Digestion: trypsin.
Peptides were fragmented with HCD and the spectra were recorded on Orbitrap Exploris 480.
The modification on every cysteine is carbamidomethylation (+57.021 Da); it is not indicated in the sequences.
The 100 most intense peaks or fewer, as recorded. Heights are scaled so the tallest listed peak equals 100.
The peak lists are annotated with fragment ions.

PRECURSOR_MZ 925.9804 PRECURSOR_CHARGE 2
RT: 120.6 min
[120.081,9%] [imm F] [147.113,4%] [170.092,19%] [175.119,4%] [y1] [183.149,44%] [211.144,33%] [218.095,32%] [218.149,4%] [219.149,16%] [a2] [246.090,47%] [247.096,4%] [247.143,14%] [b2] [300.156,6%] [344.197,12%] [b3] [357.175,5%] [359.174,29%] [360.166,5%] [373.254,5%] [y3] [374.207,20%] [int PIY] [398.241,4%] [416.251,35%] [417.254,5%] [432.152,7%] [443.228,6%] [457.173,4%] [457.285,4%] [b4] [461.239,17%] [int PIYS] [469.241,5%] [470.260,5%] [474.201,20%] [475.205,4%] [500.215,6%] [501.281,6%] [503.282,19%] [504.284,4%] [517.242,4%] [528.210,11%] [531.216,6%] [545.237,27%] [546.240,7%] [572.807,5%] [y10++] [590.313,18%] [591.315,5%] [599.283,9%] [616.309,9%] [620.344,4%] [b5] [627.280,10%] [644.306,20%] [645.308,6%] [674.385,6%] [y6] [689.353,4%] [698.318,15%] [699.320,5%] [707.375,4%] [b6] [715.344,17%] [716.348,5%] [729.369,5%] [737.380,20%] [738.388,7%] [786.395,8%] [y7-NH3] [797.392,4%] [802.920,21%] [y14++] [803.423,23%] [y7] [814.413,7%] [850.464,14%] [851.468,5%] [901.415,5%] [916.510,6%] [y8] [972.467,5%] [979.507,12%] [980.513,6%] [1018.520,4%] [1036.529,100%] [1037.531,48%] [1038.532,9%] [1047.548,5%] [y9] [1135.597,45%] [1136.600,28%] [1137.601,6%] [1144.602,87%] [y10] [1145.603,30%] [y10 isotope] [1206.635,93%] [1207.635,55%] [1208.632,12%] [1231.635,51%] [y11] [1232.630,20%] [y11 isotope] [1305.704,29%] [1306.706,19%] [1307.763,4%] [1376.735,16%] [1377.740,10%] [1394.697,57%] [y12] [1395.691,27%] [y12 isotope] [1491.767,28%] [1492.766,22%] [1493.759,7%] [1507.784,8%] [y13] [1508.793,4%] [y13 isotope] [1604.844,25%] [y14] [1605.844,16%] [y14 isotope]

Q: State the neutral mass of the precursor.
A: 1849.946 Da, i.e. (m/z − 1.00728) × 2.

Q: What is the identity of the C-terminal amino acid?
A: Arginine, i.e. R.

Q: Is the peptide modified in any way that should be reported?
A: No reportable modification.

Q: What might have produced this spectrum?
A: VFPIYSPMIESVDVVR
Certainty: 90%
Likely co-fragmented peptide: NMLDAVAVGELFSSPTAK, charge 2, m/z 925.47; its peaks: 147.113 -> y1; 218.149 -> y2; 246.090 -> b2; 359.174 -> b3; 416.251 -> y4; 474.201 -> b4; 503.282 -> y5; 545.237 -> b5; 590.313 -> y6; 644.306 -> b6; 715.344 -> b7; 737.380 -> y7; 814.413 -> b8; 850.464 -> y8; 979.507 -> y9; 1036.529 -> y10; 1135.597 -> y11; 1206.635 -> y12; 1305.704 -> y13; 1376.735 -> y14; 1491.767 -> y15